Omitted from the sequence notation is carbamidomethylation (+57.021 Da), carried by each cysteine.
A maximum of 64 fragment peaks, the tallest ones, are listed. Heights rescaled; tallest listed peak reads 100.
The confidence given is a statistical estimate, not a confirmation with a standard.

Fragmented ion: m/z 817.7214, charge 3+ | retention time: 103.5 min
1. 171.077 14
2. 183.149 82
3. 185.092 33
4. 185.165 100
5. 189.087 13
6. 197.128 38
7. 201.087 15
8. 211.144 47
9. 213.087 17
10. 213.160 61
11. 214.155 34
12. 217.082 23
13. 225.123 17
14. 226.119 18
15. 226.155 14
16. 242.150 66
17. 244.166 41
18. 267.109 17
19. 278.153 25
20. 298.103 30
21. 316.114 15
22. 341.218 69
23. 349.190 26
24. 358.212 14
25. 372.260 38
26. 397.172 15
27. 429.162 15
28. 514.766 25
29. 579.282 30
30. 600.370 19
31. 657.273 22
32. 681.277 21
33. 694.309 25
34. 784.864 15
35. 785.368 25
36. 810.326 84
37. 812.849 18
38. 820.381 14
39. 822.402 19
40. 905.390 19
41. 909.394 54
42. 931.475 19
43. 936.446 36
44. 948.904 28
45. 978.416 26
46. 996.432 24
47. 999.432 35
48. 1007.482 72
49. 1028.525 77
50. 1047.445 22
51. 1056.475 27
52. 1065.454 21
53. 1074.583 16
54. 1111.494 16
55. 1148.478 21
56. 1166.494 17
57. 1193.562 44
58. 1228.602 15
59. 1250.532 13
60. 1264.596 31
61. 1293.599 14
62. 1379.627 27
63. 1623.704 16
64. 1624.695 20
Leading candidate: VLQLTSWDEDAWANKDTEAMK
Assignment confidence: 0.99
Could also be: nothing close
PTMs: none; Molecular formula: C107H163N27O37S; Calculated monoisotopic mass: 2450.1424 Da; Error: -0.0 ppm; Bonds covered: 16 of 20; Protein: Vinculin (LOC127373107, A0A8P4KPX5); Position in protein: 247-267; Taxon: Dicentrarchus labrax
Labelled peaks:
278.153  y2
349.190  y3
579.282  y5
694.309  y6
822.402  y7
936.446  y8
1007.482  y9
1193.562  y10
1264.596  y11
1379.627  y12
1623.704  y14
905.390  y15++
948.904  y16++
999.432  y17++
213.160  b2
341.218  b3
1111.494  y19-NH3++
185.165  a2
298.103  internal EDA-H2O
316.114  internal EDA
1624.695  y14 isotope

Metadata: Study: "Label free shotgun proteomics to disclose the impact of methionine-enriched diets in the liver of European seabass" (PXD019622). Taxonomy: Dicentrarchus labrax. Sample conditions: material: liver; time: 85 days of feeding. Peptides were produced with trypsin as the protease. Measured on Q Exactive.